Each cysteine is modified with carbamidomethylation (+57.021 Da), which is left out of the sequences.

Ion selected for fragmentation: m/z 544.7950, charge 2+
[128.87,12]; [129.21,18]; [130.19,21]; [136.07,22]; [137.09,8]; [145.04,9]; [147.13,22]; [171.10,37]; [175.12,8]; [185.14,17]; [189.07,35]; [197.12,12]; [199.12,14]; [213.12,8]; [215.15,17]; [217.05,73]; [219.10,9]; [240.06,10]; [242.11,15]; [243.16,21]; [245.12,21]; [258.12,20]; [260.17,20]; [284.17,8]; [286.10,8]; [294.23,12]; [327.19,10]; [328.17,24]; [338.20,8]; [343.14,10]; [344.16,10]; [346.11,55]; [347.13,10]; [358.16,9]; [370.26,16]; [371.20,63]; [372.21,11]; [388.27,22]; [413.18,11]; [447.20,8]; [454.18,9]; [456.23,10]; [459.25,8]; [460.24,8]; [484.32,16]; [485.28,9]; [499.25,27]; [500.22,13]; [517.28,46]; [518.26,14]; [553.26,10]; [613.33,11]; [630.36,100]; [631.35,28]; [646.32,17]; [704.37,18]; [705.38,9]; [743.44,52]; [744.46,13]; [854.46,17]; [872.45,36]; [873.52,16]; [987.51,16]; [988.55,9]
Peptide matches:
- TDEILEQLK - 0.99
Modifications: none
Formula: C47H81N11O18
Theoretical neutral mass: 1087.5761 Da
Precursor mass error: -0.6 ppm
Bonds covered: 8 of 8
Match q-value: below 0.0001
Protein's organism: Trichodesmium erythraeum
Ion assignments: 147.13 (y1) | 189.07 (a2) | 199.12 (b2-H2O) | 217.05 (b2) | 243.16 (y2-NH3) | 260.17 (y2) | 328.17 (b3-H2O) | 346.11 (b3) | 370.26 (y3-H2O) | 371.20 (y3-NH3) | 372.21 (y3-NH3 13C) | 388.27 (y3) | 459.25 (b4) | 499.25 (y4-H2O) | 517.28 (y4) | 518.26 (y4 13C) | 613.33 (y5-NH3) | 630.36 (y5) | 631.35 (y5 13C) | 743.44 (y6) | 744.46 (y6 13C) | 854.46 (y7-H2O) | 872.45 (y7) | 873.52 (y7 13C) | 987.51 (y8) | 988.55 (y8 13C)

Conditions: Source organism: Trichodesmium erythraeum IMS101. Recorded for this sample: strain: IMS101. Proteolysis: trypsin. Spectrometer: Orbitrap Fusion. Fragment m/z values are accurate only to about 0.5.